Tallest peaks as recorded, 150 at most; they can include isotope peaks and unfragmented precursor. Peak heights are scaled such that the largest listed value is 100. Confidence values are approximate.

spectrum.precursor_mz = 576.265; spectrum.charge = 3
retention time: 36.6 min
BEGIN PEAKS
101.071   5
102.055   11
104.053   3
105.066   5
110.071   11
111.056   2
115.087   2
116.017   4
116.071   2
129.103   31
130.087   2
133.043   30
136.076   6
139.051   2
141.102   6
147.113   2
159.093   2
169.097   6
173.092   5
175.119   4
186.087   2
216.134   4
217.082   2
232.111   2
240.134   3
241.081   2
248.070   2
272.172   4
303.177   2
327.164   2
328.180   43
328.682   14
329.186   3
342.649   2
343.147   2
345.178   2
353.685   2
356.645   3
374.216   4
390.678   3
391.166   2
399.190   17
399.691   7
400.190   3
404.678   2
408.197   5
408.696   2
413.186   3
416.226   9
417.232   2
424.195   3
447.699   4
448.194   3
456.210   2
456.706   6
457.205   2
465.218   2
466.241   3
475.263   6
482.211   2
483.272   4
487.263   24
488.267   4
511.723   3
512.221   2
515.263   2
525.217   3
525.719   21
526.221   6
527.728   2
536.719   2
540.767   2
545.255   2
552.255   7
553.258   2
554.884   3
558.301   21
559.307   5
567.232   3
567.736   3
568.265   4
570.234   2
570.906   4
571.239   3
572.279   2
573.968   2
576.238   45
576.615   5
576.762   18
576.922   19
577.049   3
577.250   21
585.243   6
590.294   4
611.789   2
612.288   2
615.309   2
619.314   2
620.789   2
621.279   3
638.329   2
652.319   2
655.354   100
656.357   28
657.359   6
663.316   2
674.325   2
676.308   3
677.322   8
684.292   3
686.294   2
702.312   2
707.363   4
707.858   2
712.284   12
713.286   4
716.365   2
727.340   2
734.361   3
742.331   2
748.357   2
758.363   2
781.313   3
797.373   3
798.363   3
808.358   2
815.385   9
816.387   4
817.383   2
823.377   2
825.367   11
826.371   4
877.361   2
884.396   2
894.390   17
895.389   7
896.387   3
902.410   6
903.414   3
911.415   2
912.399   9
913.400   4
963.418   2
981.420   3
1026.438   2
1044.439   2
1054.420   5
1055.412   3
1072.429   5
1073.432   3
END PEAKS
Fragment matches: y2 173.092, y4 416.226, y5 487.263, y6 558.301, y7 655.354, y7++ 328.180, y8 815.385, y8++ 408.197, y9 902.410, b2 186.087, b4 424.195, b5 552.255, b6 712.284, b6++ 356.645, b7 825.367, b7++ 413.186, b8 912.399, b8++ 456.706, b9 1072.429, b9++ 536.719, b10++ 585.243, y7-NH3 638.329, y8-H2O 797.373, y8-NH3 798.363, y8-H2O++ 399.190, y9-H2O 884.396, b7-NH3++ 404.678, b8-H2O 894.390, b8-H2O++ 447.699, b8-NH3++ 448.194, b9-H2O 1054.420, a6 684.292, a9 1044.439, internal PA-CO 141.102, internal PA 169.097, internal PAA 240.134, internal SC[+57.0215] 248.070, internal PAAS 327.164, internal PAASR 483.272, imm Q 101.071, imm H 110.071, imm C(cam) 133.043, y7++ isotope 328.682, y7++ 2nd isotope 329.186, y8-H2O++ isotope 399.691, y8-H2O++ 2nd isotope 400.190, y8++ isotope 408.696, y4 isotope 417.232, b8++ isotope 457.205, y5 isotope 488.267, b5 isotope 553.258, y6 isotope 559.307, y7 isotope 656.357, y7 2nd isotope 657.359, b6 isotope 713.286, y8 isotope 816.387, y8 2nd isotope 817.383, b7 isotope 826.371, b8-H2O isotope 895.389, b8-H2O 2nd isotope 896.387, y9 isotope 903.414, b8 isotope 913.400, b9 isotope 1073.432
Plausible peptides:
  ANTHQC[+57.0215]LSC[+57.0215]PAASRPG, 99%
Molecular formula: C68H111N25O24S2
Bond coverage: 11 of 15
Precursor neutral mass: 1725.773 Da
Specificity: one end was not made by the enzyme

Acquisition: Sample conditions: material: tempeh; extract: SDS lysate, S-Trap tryptic peptides. Proteins were digested with trypsin. Precursors were fragmented using HCD; instrument: Orbitrap Exploris 480.